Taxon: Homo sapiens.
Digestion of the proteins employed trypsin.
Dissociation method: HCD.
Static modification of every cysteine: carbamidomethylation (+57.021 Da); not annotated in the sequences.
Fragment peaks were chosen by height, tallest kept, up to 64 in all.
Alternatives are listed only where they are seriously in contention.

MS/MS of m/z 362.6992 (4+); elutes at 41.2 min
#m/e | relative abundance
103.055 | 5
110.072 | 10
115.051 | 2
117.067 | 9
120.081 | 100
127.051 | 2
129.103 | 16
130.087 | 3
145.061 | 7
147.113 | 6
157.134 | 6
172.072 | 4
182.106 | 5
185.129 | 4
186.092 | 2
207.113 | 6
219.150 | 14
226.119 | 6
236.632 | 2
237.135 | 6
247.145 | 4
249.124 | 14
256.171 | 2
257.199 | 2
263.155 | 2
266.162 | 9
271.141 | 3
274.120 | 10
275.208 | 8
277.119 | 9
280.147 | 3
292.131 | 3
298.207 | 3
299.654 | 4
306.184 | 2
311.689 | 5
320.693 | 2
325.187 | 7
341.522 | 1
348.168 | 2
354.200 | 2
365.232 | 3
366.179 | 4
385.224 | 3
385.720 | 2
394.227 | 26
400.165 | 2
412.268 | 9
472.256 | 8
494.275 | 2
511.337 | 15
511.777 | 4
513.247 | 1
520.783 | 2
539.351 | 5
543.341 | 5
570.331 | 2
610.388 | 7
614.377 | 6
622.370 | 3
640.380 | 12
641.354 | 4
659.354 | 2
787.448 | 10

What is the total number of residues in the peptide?
The peptide has 13 residues.

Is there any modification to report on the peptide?
None.

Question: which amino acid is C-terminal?
Lysine (K)

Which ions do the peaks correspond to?
110.072  imm(H)
117.067  a(2)
120.081  imm(F)
127.051  b(2)-H2O
129.103  y(1)-H2O
130.087  y(1)-NH3
145.061  b(2)
147.113  y(1)
172.072  int NG
219.150  int FV-CO
237.135  int VH
247.145  int FV
249.124  int FE-CO
256.171  y(4)^2+
257.199  y(2)-H2O
263.155  y(6)^3+
266.162  int HK
271.141  int VNG
274.120  b(3)-H2O
275.208  y(2)
277.119  int FE
292.131  b(3)
311.689  y(5)-H2O^2+
320.693  y(5)^2+
348.168  int EVH-H2O
365.232  int VHK
366.179  int EVH
385.224  y(6)-H2O^2+
394.227  y(6)^2+
412.268  y(3)
494.275  int EVHK
511.337  y(4)
513.247  int FEVH
520.783  y(9)-NH3^2+
622.370  y(5)-H2O
640.380  y(5)
787.448  y(6)

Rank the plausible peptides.
- GSFVNGVFEVHKK [very strong]

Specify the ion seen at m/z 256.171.
The signal at m/z 256.171 is annotated y(4)^2+: the last 4 residues (VHKK), charge 2+.

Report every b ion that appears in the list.
b2 and b3.

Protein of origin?
Gamma-interferon-inducible protein 16 (IFI16, Q16666), residues 684 to 696.

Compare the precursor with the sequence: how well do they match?
The calculated value is m/z 362.6978, and the resulting error is +4.0 ppm.